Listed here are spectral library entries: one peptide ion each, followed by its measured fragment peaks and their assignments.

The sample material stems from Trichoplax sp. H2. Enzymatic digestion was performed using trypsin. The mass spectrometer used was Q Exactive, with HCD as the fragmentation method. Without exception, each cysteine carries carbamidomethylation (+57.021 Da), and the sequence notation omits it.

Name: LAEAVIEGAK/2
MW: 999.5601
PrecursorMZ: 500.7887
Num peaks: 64
70.066 11
72.082 17 imm(V)
74.061 6
84.045 9 imm(E-H2O)
84.082 13 imm(K-NH3)
86.097 100 imm(L/I)
87.056 5
88.040 3
96.759 3
101.071 5 int(GA-CO)
102.056 7 imm(E)
110.072 4
120.081 5
129.066 2 int(GA)
129.103 33 y1-H2O
130.087 7 y1-NH3
136.076 9
147.113 11 y1
157.134 27 a2
169.134 1
173.092 4 int(AE-CO)
173.129 7
175.119 7
183.113 1
185.129 19 b2
197.129 6
200.140 2 y2-H2O
201.087 5 int(AE)
201.124 7 y2-NH3
215.139 9
216.134 5
225.124 4
226.119 2
228.135 3
235.144 3
243.133 2
244.093 3
260.197 3
263.138 1
272.124 4 int(AEA)
275.171 7 y3
286.139 2
288.204 3
300.157 3 int(EAV)
339.167 3
345.177 2
404.214 6 y4
416.263 5
457.276 5
468.223 1
487.264 6
515.332 5
517.301 8 y5
615.324 2
616.371 6 y6
639.393 1
644.374 1
656.413 6
687.406 6 y7
758.414 5
785.453 3
799.433 3
816.446 8 y8
887.481 3 y9
Confidence: 0.99

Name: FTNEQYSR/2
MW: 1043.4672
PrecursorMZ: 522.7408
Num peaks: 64
74.060 5 imm(T)
84.045 4 imm(E-H2O)
84.081 10
86.097 10
87.056 7 imm(N)
88.040 3
88.485 1
96.754 1
96.759 1
101.071 4 imm(Q)
102.055 1 imm(E)
104.053 8
110.072 2
120.081 100 imm(F)
129.102 10
130.069 1
130.086 1
136.075 1 imm(Y)
147.112 4
149.045 2
159.091 1
175.090 3
175.119 10 y1
176.107 37
186.091 3
198.088 1 int(TN-H2O)
199.180 3
203.085 2
203.117 4
216.098 4 int(TN)
221.128 37 a2
226.081 3 int(NE-H2O)
231.113 6 b2-H2O
244.093 4 int(NE)
249.123 11 b2
262.151 9 y2
283.050 1
288.152 2
301.058 5
322.187 2
324.143 1
345.153 2 b3-H2O
349.183 1
355.122 1
361.026 1
381.655 1
425.213 14 y3
513.736 2 precursor-H2O^2
514.284 1
536.243 1 y4-NH3
553.273 15 y4
574.289 4
598.809 10
633.316 3
664.297 1
668.838 8
682.315 14 y5
692.302 3
778.343 2 y6-H2O
779.328 6 y6-NH3
796.358 40 y6
879.382 1
897.402 9 y7
908.371 2
Confidence: 0.99

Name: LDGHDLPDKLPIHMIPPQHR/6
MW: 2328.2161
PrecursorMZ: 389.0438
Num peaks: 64
175.118 66 y1
183.148 21
193.107 7
195.087 6 int(GH)
201.123 23 a2
213.085 11 int(PD)
217.136 21
223.062 6
226.117 16 int(PQ)
244.128 6 int(DK)
249.096 13
249.157 12
253.091 17 int(HD)
269.104 18 int(HM)
269.147 22 y4^2
282.668 18
292.102 6
295.148 6 y2-NH3
299.061 6
309.161 12 y5-NH3^2
310.113 41 int(DGH)
312.177 66 y2
317.673 88 y5^2
323.169 17 int(PPQ)
339.177 11 y8^3
341.179 6 int(PDK)
345.719 22
348.201 27 int(PIH)
364.177 17
370.242 14
382.188 17 int(IHM)
407.130 7
410.181 13
423.208 52 y3-NH3
425.139 58 int(DGHD)
440.235 30 y3
446.895 21
479.241 34 int(PIHM)
487.240 12 b9-H2O^2
487.740 13 b9-H2O^2+i
490.575 19
491.246 11
496.747 6
502.250 6
508.261 6 y8^2
510.226 17 a5
517.306 13
520.266 6
523.273 7
528.604 12
537.286 83 y4
538.221 47 b5
544.769 6
592.321 15 int(PIHMI)
593.376 6
601.313 21 b11^2
617.314 7 y5-NH3
634.339 100 y5
651.309 16 b6
669.840 16
690.425 16
747.421 13 y6
750.300 11
878.451 6
Confidence: 0.99

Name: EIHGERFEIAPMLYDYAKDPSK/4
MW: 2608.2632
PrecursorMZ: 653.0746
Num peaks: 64
185.164 13
186.122 10
187.144 8
197.127 11
200.138 5 int(AK)
201.105 8 int(PM-CO)
201.122 21
203.101 5
207.112 5
215.138 29 a2
216.134 11 y2-H2O
229.098 9 int(PM)
234.143 21 y2
244.127 5 int(KD)
249.158 24 int(LY-CO)
251.101 9 int(YD-CO)
261.156 5
277.152 12 int(LY)
279.095 13 int(YD)
313.184 10 y3-H2O
331.196 100 y3
355.068 17
362.180 11 b3-H2O
380.190 10 b3
391.191 10
404.711 10 y7^2
470.733 12
478.224 10 int(DYAK)
490.730 18 b8-H2O^2
499.737 11 b8^2
504.274 11
519.261 9
546.951 10
547.275 26 b9-H2O^2
556.281 12 b9^2
574.315 9 y5
582.791 31 b10-H2O^2
584.778 13
591.794 37 b10^2
593.253 5
620.269 10 int(PMLYD)
631.315 13 b11-H2O^2
632.349 10
633.324 12
640.322 20 b11^2
645.357 17 y6
648.816 5 precursor-NH3^4
696.837 9 b12-H2O^2
697.325 7 b12-NH3^2
705.839 13 b12^2
756.316 11
762.897 12
803.402 9
808.416 19 y7
819.936 9
869.400 5
887.478 10
923.441 18 y8
1040.579 5
1086.496 10 y9
1128.638 11
1164.569 12 b10-H2O
1182.575 15 b10
1183.595 9
Confidence: 0.99